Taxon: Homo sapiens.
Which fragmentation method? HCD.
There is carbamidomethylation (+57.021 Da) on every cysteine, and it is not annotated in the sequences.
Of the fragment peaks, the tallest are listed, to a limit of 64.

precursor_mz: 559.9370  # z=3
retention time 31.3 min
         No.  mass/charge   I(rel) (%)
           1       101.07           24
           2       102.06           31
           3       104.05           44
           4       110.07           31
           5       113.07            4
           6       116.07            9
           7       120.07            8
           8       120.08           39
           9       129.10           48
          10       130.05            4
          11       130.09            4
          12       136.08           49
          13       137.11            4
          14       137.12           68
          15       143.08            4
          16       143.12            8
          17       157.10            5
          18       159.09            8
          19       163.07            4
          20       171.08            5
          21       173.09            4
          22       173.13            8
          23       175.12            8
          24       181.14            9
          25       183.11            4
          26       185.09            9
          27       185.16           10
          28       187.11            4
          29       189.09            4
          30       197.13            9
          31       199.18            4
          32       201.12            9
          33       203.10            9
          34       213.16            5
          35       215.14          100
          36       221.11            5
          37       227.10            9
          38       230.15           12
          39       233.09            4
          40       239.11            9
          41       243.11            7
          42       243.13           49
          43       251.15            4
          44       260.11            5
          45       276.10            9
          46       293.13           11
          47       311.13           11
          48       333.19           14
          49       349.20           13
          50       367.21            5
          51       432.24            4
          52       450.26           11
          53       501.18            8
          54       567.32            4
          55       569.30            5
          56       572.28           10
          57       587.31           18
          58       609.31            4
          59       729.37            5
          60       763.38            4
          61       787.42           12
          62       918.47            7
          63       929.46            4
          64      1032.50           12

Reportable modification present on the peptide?
No modification to report.

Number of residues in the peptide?
Length: 15 residues.

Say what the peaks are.
120.07 (y1+) | 221.11 (y2+) | 349.20 (y3+) | 450.26 (y4+) | 587.31 (y5+) | 787.42 (y7+) | 918.47 (y8+) | 1032.50 (y9+) | 243.13 (b2+) | 102.06 (y1-H2O+) | 203.10 (y2-H2O+) | 432.24 (y4-H2O+) | 569.30 (y5-H2O+) | 572.28 (y10-NH3++) | 215.14 (a2+) | 173.13 (SI-CO internal) | 183.11 (SI-H2O internal) | 201.12 (SI internal) | 230.15 (TK internal) | 239.11 (HT internal) | 243.11 (QN internal) | 251.15 (IH internal) | 260.11 (MQ internal) | 276.10 (SGM internal) | 367.21 (HTK internal) | 101.07 (imm Q) | 104.05 (imm M) | 110.07 (imm H)

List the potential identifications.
{"LESGMQNMSIHTKTT": "very high"}

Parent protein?
Keratin, type II cytoskeletal 8 (KRT8, P05787), residues 402 to 416.

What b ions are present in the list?
b2.

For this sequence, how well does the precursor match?
Theoretical m/z = 559.9360, thus error = +1.8 ppm.